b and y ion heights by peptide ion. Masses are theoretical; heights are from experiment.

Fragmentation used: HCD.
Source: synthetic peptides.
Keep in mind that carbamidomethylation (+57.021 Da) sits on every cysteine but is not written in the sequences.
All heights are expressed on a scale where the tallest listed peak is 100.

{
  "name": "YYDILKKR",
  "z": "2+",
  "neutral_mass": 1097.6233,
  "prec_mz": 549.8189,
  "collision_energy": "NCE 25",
  "msms": [[772.5040,100,"y6"],[544.3929,38,"y4"],[442.1609,37,"b3"],[468.2873,35,"y7++"],[386.7556,33,"y6++"],[175.1190,25,"y1"],[657.4770,24,"y5"],[327.1339,19,"b2"],[431.3089,19,"y3"],[935.5673,19,"y7"],[555.2449,11,"b4"],[924.5189,10,"b7"],[303.2139,9,"y2"],[668.3290,8,"b5"],[329.2421,7,"y5++"]]
}

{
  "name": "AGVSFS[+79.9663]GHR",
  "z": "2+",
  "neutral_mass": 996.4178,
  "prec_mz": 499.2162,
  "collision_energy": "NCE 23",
  "msms": [[770.2982,100,"y6"],[385.6527,62,"y6++"],[435.1869,54,"y7++"],[463.6976,38,"y8++"],[228.1343,36,"b3"],[683.2661,25,"y5"],[536.1977,24,"y4"],[315.1663,21,"b4"],[369.1993,14,"y3"],[175.1190,12,"y1"],[823.3134,6,"b8"],[869.3665,6,"y7"],[129.0659,5,"b2"],[312.1779,4,"y2"],[462.2347,3,"b5"],[926.3880,3,"y8"],[342.1367,2,"y5++"]]
}

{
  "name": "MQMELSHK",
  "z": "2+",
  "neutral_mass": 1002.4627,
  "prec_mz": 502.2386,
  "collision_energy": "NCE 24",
  "msms": [[744.3709,100,"y6"],[260.1064,61,"b2"],[613.3304,17,"y5"],[436.7184,15,"y7++"],[872.4294,15,"y7"],[147.1128,10,"y1"],[371.2037,7,"y3"],[391.1468,7,"b3"],[484.2878,7,"y4"],[284.1717,5,"y2"],[520.1894,5,"b4"]]
}

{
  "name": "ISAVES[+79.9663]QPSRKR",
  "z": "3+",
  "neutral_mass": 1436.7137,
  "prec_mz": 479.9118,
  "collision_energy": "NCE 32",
  "msms": [[662.8221,100,"y11++"],[619.3061,58,"y10++"],[175.1190,38,"y1"],[201.1234,36,"b2"],[386.2328,17,"y6++"],[643.3998,16,"y5"],[583.7875,15,"y9++"],[322.2036,11,"y5++"],[469.7320,6,"y7++"],[272.1605,5,"b3"],[303.2139,5,"y2"],[534.2533,3,"y8++"],[771.4584,2,"y6"],[938.4567,2,"y7"],[371.2289,1,"b4"]]
}

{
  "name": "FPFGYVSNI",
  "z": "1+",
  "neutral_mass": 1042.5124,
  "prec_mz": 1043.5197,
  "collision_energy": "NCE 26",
  "msms": [[711.3501,100,"b6"],[612.2817,50,"b5"],[798.3821,27,"b7"],[912.4250,25,"b8"],[896.4512,21,"y8"],[245.1284,11,"b2"],[449.2183,11,"b4"],[333.1768,8,"y3"],[392.1969,8,"b3"],[652.3301,8,"y6"],[595.3086,4,"y5"],[799.3985,4,"y7"],[432.2453,3,"y4"]]
}